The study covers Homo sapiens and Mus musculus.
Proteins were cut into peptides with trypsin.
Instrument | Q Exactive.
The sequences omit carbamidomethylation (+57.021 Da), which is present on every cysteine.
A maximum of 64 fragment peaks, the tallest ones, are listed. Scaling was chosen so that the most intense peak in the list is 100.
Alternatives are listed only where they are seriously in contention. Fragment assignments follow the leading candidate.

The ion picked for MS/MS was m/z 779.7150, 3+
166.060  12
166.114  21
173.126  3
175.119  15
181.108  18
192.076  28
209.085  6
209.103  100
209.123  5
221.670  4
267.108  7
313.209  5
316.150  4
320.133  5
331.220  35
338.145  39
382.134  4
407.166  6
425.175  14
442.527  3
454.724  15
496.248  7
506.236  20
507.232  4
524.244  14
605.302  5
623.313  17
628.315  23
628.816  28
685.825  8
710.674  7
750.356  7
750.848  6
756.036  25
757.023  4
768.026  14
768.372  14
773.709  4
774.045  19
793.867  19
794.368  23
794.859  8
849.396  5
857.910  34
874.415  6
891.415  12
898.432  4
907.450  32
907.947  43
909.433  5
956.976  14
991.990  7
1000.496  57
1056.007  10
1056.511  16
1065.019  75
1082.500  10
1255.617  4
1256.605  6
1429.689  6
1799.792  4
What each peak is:
175.119: y1 +R
331.220: y2 +R
166.114: y2^2+
454.724: y7^2+
1255.617: y10 +FSL
628.315: y10^2+
685.825: y11^2+ +D
750.356: y12^2+ +E
793.867: y13^2+ +S
857.910: y14^2+ +K
907.450: y15^2+ +V
956.976: y16^2+ +V
1000.496: y17^2+ +S
1065.019: y18^2+ +E
756.036: y19^3+ +H
209.103: b2 +AH
338.145: b3 +E
425.175: b4 +S
524.244: b5 +V
623.313: b6 +V
1082.500: b10
1429.689: b13 +FSL
313.209: y2-18
794.368: y6-17
891.415: y7-17
849.396: y14-17^2+
898.432: y15-18^2+
991.990: y17-17^2+
1056.007: y18-18^2+
1056.511: y18-17^2+
320.133: b3-18
407.166: b4-18
506.236: b5-18
605.302: b6-18
181.108: a2
496.248: a5
773.709: p-18^3+
774.045: p-17^3+
267.108: internal HE
316.150: internal ESV
628.816: y10^2+ iso1
907.947: y15^2+ iso1
Sequence: AHESVVKSEDFSLPAYMDRR
Posterior probability: 0.99
Not ruled out: none
Modifications: none
Elemental formula: C101H157N29O33S
Monoisotopic mass: 2336.1219 Da
Precursor mass error: +0.5 ppm
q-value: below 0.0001
Protein match: Cytochrome c oxidase subunit 4 isoform 1, mitochondrial (COX4I1, P13073)
Location: 23-42
Taxon: Homo sapiens
Neutral mass: 2336.123 Da